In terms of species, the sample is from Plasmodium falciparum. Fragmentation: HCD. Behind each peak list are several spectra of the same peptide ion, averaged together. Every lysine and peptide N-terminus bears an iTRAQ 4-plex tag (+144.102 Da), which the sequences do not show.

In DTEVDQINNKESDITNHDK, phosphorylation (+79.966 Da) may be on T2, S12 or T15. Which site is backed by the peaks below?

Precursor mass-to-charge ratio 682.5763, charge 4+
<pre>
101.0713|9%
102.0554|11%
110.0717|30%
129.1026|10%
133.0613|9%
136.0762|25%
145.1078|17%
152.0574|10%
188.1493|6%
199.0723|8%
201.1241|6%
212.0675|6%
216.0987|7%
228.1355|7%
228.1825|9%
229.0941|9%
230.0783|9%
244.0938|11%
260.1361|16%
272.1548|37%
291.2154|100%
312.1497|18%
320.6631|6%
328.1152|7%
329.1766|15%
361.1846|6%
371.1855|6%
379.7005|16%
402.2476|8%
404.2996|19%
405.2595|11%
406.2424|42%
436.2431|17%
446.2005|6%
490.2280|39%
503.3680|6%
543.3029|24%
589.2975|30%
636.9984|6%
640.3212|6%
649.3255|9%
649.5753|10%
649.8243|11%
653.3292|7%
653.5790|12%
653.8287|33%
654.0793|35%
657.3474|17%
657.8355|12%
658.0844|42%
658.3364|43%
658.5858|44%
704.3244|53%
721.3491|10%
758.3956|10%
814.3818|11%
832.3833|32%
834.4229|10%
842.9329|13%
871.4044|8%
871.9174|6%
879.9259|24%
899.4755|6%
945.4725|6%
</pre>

It is S12, and not T15, that fits y5++ at 379.7005, y6++ at 436.2431 and y5 at 758.3956. Checked against b3 at 490.2280, b5 at 704.3244 and b6 at 832.3833: S12 fits, no fit for T2. So it is S12: DTEVDQINNKES(ph)DITNHDK.

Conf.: confident
Peaks accounted for: y1 291.2154; y2 406.2424; y3 543.3029; y3++ 272.1548; y4 657.3474; y4++ 329.1766; y5 758.3956; y5++ 379.7005; y6++ 436.2431; b1 260.1361; b2 361.1846; b3 490.2280; b4 589.2975; b5 704.3244; b6 832.3833; b7 945.4725; b12++ 871.4044; y4-NH3 640.3212; y4-NH3++ 320.6631; y5-NH3++ 371.1855; y12-H3PO4++ 842.9329; y13-H3PO4++ 899.4755; b13-H3PO4++ 879.9259; parent-H3PO4++++ 658.0844; internal TN 216.0987; internal IN 228.1355; internal NN 229.0941; internal DQ 244.0938; internal KE 402.2476; imm. Q 101.0713; imm. E 102.0554; imm. H 110.0717; whole tag 145.1078; parent-H3PO4++++ 13C 658.3364; parent-H3PO4++++ 13C2 658.5858; b12++ 13C 871.9174